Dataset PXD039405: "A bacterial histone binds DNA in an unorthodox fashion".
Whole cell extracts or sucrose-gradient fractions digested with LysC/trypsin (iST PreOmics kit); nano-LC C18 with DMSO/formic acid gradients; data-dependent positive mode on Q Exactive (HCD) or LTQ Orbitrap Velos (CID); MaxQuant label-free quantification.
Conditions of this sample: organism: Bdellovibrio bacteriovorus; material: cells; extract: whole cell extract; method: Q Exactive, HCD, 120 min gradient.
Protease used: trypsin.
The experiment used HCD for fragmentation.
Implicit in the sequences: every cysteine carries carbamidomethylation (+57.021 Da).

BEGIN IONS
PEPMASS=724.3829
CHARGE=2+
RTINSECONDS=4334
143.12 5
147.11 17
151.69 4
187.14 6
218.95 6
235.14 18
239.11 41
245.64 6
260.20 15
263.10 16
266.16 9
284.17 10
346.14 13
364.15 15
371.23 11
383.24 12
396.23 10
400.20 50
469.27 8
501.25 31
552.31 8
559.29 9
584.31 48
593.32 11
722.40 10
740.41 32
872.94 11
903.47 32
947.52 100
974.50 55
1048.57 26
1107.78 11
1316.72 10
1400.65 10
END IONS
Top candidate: YVHTPQGIYELK
Probability: 99%
Precursor mass error: +0.4 ppm
Backbone bonds with an ion: 7 of 11
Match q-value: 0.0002
Observed mass: 1446.751 Da
Annotation: y1+ = 147.11; a2+ = 235.14; int. HT = 239.11; y2+ = 260.20; y3-H2O+ = 371.23; int. PQGI = 396.23; b3+ = 400.20; b4+ = 501.25; y4+ = 552.31; y10-H2O++ = 584.31; y10++ = 593.32; y6+ = 722.40; y8+ = 947.52; y9+ = 1048.57